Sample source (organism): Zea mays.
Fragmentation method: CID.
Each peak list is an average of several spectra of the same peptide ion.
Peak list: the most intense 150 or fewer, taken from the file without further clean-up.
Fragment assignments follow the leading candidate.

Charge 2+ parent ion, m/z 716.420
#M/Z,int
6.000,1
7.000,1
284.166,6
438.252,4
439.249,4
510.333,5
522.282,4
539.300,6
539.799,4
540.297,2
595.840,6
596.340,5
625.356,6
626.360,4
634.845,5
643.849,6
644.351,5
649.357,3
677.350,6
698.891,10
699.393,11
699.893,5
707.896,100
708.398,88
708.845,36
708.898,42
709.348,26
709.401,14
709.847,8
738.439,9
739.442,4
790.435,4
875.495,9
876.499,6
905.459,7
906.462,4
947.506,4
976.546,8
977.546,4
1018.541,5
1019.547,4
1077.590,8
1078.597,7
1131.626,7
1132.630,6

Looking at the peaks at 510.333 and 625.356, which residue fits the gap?
The gap equals 115.023 and corresponds to aspartate (D), which has a residue mass of 115.027.

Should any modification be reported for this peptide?
The answer is no.

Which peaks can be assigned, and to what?
y2 +HK at 284.17; y4 +IL at 510.33; y5 +D at 625.36; y6 +I at 738.44; y7 +H at 875.50; y7++ at 438.25; y8 +T at 976.55; y9 +T at 1077.59; y9++ at 539.30; y10++ +I at 595.84; b4-NH3 at 439.25; b6-NH3 at 677.35; b7-NH3 at 790.44; b8-NH3 at 905.46; b9-NH3 at 1018.54; b10-NH3 at 1131.63; b11-NH3++ at 634.85; precursor-NH3++ at 707.90; y9++ iso1 at 539.80; y9++ iso2 at 540.30; y10++ iso1 at 596.34; y5 iso1 at 626.36; precursor-NH3++ iso1 at 708.40; precursor-NH3++ iso2 at 708.90; precursor-NH3++ iso3 at 709.40; y6 iso1 at 739.44; y7 iso1 at 876.50; b8-NH3 iso1 at 906.46; y8 iso1 at 977.55; b9-NH3 iso1 at 1019.55; y9 iso1 at 1078.60; b10-NH3 iso1 at 1132.63

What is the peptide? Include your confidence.
QIITTHIDILHK
Certainty: 99%
Alternatives: none

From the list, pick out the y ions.
y2, y4, y5, y6, y7, y8, y9 and y10.